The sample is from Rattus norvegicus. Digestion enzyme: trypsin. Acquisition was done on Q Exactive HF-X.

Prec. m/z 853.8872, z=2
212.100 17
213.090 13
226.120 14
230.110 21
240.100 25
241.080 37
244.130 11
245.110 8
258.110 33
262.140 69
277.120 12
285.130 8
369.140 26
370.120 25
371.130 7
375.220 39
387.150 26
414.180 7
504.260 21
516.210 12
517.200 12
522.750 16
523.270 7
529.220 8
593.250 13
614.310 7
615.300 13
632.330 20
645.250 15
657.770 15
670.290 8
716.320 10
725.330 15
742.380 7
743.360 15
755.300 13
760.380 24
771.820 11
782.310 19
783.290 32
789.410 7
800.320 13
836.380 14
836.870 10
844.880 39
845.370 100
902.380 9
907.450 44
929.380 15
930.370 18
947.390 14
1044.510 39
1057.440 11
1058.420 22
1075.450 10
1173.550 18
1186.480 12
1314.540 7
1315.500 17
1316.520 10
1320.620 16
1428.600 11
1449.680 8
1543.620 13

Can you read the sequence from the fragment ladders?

In neutral form, the 2+ precursor at m/z 853.8872 has a mass of 1705.760 Da.

y ions in order from the C-terminus, measured from water plus a proton (19.018):
y2 262.140: +243.122 = a gap that could be D + K, or R + S
y3 375.220: +113.080 = L/I
y4 504.260: +129.040 = E
y5 632.330: +128.070 = Q
y6 760.380: +128.050 = Q
y7 907.450: +147.070 = F
y8 1044.510: +137.060 = H
y9 1173.550: +129.040 = E
y10 1320.620: +147.070 = F
y11 1449.680: +129.060 = E
MH+ minus the last y ion: 257.09 = a gap that could be E + Q

Take a proton (1.007) as the start and read the b series from the N-terminus:
b2 258.110: +257.103 = a gap that could be A + W, or E + Q
b3 387.150: +129.040 = E
b(n) 800.320: +413.170 = a gap that this step does not resolve
b(n) 947.390: +147.070 = F
b(n) 1075.450: +128.060 = Q

The steps fix [257.103]EFEHFQQEL[243.122], where a mass stands for residues that they leave open. I and L are not distinguished.

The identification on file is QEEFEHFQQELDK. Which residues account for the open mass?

257.103: QE, 257.101 by calculation
243.122: DK, 243.122 by calculation
Whole peptide: calculated 1705.758 Da, measured 1705.760.

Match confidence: 99%
Assignments:
845.370 precursor-NH3++
262.140 y2
907.450 y7
1044.510 y8
375.220 y3
844.880 precursor-H2O++
241.080 b2-NH3
258.110 b2
783.290 b6-NH3
387.150 b3
369.140 b3-H2O
240.100 b2-H2O
370.120 b3-NH3
760.380 y6
1058.420 b8-NH3
230.110 a2
504.260 y4
632.330 y5
782.310 b6-H2O
1173.550 y9
930.370 b7-NH3
1315.500 b10-NH3
522.750 y8++
1320.620 y10
645.250 b5-H2O
743.360 y6-NH3
657.770 b10-H2O++
929.380 b7-H2O
725.330 y11++
947.390 b7
615.300 y5-NH3
593.250 b9-H2O++
1543.620 b12-NH3
800.320 b6
277.120 internal EF
517.200 b4-NH3
1186.480 b9-NH3
516.210 b4-H2O
771.820 b12-H2O++
1428.600 b11-NH3
244.130 y2-H2O
1057.440 b8-H2O
1075.450 b8
716.320 y11-H2O++
245.110 y2-NH3
529.220 b8-H2O++
1449.680 y11
414.180 internal FEH
1314.540 b10-H2O
742.380 y6-H2O
614.310 y5-H2O